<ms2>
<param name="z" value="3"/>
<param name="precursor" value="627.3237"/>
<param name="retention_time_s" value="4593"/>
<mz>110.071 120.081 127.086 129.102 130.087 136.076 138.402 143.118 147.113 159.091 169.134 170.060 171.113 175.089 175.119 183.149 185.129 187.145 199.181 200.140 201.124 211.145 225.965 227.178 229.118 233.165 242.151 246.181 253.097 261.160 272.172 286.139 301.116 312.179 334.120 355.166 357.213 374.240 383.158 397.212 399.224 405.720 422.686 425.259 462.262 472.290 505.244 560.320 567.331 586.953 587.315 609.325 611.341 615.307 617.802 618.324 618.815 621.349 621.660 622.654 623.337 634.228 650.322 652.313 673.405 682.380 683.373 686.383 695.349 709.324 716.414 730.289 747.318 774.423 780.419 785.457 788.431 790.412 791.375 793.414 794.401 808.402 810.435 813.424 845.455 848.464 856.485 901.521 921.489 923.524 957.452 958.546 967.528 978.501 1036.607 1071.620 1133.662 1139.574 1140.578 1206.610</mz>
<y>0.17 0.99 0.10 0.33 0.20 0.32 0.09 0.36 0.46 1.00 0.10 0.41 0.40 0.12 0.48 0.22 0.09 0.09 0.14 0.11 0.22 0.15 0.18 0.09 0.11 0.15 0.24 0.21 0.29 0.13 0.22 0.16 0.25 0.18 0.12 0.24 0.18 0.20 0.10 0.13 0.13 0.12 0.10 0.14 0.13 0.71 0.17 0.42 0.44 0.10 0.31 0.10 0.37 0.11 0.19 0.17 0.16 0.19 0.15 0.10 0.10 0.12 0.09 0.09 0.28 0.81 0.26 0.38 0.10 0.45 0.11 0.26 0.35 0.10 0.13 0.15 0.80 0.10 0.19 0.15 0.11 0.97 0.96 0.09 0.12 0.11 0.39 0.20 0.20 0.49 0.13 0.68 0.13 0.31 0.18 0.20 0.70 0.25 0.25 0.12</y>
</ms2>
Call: WM[+15.9949]DANLPLLQAWLHR (0.99)
Explained intensity: 31%
Observed mass: 1878.949 Da
Order not fixed by the main ion series: W1-M2, A4-N5
Fragment annotation:
ion	m/z
y1 +R	175.119
y2 +H	312.179
y3 +L	425.259
y4 +W	611.341
y5 +A	682.380
y6 +Q	810.435
y6++	405.720
y7 +L	923.524
y7++	462.262
y8 +L	1036.607
y9 +P	1133.662
y9++	567.331
y12++ +ANL	716.414
b2 +WM[+15.9949]	334.120
b5 +DAN	634.228
b6 +L	747.318
b8 +PL	957.452
y6-NH3	793.414
y6-NH3++	397.212
b6-NH3	730.289
p-NH3+++	621.660
int(DAN)	301.116
H immonium	110.071
W immonium	159.091

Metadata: Organism(s): Scophthalmus maximus. Conditions of this sample: material: liver lipid droplets; time: 48 hours post-injection; treatment: PBS injection (control). Protein digestion was performed with trypsin. Setup: Q Exactive HF, HCD.